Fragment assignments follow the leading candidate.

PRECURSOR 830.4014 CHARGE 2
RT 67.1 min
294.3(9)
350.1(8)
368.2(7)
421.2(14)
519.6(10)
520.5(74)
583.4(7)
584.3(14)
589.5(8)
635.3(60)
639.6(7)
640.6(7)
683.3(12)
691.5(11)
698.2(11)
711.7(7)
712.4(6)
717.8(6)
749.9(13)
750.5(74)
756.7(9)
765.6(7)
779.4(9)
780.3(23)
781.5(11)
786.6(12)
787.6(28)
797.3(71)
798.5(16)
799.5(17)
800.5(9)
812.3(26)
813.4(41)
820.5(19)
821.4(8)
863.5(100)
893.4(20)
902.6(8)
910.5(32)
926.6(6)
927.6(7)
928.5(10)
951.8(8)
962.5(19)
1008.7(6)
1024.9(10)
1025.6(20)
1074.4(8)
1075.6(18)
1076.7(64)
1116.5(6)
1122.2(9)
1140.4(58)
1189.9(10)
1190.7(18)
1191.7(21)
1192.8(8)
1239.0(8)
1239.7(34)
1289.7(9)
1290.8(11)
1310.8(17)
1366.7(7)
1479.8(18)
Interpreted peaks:
y(2): 294.3
b(3): 350.1
b(4): 421.2
y(4): 520.5
b(5): 584.3
y(5): 635.3
y(12)²⁺: 691.5
b(6): 698.2
y(6): 750.5
b(7)-H2O: 779.4
b(7)-NH3: 780.3
b(7)-NH3+i: 781.5
b(7): 797.3
b(7)+i: 798.5
y(7): 863.5
b(8)-NH3: 893.4
b(8): 910.5
y(8): 962.5
b(9)-NH3: 1008.7
b(9): 1025.6
y(9): 1076.7
b(10): 1140.4
y(10): 1239.7
y(11): 1310.8
b(12): 1366.7
b(13): 1479.8
Top candidate: DYAAYNVLDDPELR(+6.02)
ID confidence: firm
Competing matches: none close
Chemical formula: C67[13C]6H108N18O26; Calculated mass: 1658.7883 Da; Precursor mass error: -0.1 ppm; Explained intensity: 64%; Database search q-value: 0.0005; Protein match: Glutaredoxin-related protein 5, mitochondrial (Glrx5, Q80Y14); Position in protein: 80-93; Observed mass: 1658.788 Da; Order not fixed by the main ion series: D1-Y2, P11-E12

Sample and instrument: The specimen is from Mus musculus. Conditions of this sample: strain: TtT/GF; material: cultured cells; silac mix: vehicle (light) and TGFβ (heavy); fraction: fraction 1. Proteins were cut into peptides with trypsin. Instrument for these spectra: LTQ Orbitrap. Expect fragment mass errors of up to 0.5 m/z.